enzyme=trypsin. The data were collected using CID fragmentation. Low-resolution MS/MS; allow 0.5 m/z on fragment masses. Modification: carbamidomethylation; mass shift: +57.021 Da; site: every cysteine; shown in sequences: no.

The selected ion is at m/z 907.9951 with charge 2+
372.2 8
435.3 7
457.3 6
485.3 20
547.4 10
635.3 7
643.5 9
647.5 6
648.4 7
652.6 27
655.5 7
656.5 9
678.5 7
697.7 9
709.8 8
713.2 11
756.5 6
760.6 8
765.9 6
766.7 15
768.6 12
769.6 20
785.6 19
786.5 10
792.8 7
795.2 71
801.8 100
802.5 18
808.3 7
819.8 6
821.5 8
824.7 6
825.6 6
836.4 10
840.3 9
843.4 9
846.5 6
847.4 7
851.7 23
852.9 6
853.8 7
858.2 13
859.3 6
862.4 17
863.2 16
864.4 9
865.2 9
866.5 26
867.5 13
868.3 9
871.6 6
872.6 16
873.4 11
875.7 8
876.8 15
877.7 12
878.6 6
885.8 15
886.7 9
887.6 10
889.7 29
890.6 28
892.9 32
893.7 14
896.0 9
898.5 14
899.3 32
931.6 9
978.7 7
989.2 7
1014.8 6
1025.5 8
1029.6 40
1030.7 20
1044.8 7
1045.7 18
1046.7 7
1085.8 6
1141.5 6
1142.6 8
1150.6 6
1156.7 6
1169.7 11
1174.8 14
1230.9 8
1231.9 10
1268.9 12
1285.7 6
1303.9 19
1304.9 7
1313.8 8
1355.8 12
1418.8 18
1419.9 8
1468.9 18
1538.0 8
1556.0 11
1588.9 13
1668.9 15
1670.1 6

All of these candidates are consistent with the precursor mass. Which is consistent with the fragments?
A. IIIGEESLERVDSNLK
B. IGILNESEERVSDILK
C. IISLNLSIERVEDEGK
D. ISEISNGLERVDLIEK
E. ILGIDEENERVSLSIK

The answer is ILGIDEENERVSLSIK, option E. Matched b and y fragment ions: 8 for A, 9 for B, 4 for C, 7 for D and 21 for E.

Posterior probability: 99%
Interpreted peaks:
mz,ion
547.4,y5
652.6,y11^2
766.7,y13^2
785.6,y7-NH3
786.5,y7-NH3 M+1
795.2,y14^2
851.7,y15^2
866.5,b8-H2O
899.3,p-H2O^2
931.6,y8
1045.7,y9
1046.7,y9 M+1
1156.7,y10-H2O
1169.7,b10
1174.8,y10
1285.7,y11-H2O
1303.9,y11
1304.9,y11 M+1
1355.8,b12
1418.8,y12
1419.9,y12 M+1
1468.9,b13
1538.0,b14-H2O
1556.0,b14
1588.9,y14
1668.9,b15
1670.1,b15 M+1